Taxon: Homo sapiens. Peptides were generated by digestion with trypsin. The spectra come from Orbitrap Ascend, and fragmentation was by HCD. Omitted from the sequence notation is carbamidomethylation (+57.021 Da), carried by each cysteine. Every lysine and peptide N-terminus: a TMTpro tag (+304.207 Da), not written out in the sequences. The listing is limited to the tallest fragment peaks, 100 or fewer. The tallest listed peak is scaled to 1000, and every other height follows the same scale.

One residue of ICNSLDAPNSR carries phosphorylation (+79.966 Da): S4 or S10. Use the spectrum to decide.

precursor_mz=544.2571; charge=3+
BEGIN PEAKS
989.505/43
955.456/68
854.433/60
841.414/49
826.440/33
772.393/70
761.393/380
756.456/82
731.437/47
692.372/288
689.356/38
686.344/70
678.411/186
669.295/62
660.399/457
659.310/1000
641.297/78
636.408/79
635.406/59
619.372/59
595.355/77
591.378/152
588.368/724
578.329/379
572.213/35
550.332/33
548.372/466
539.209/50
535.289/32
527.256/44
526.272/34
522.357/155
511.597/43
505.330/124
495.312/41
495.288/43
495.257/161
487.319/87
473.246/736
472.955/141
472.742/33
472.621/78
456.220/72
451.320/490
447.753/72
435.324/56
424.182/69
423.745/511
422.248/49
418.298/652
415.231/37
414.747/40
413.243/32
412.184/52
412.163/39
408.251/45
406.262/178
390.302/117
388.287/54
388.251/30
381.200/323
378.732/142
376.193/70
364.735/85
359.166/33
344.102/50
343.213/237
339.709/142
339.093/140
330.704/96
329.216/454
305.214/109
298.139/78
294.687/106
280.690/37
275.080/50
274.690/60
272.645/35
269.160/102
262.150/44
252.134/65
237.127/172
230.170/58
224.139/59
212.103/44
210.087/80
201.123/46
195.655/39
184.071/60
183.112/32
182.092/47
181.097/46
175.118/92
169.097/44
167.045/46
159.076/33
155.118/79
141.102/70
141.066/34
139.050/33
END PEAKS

S4, not S10, is consistent with y4²⁺ at 237.127, y4 at 473.246 and y6 at 659.310. Assigned site S4: ICNS[Phospho]LDAPNSR.

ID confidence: 99%
Peak labels:
- 175.118: y1
- 237.127: y4²⁺
- 262.150: y2
- 272.645: y5²⁺
- 305.214: cleaved tag
- 359.166: y3-NH3
- 376.193: y3
- 390.302: a1
- 418.298: b1
- 456.220: y4-NH3
- 473.246: y4
- 511.597: precursor-H3PO4³⁺
- 526.272: y5-H2O
- 527.256: y5-NH3
- 550.332: a2
- 578.329: b2
- 641.297: y6-H2O
- 659.310: y6
- 692.372: b3
- 761.393: b4-H3PO4
- 772.393: y7
- 841.414: y8-H3PO4
- 955.456: y9-H3PO4
- 989.505: b6-H3PO4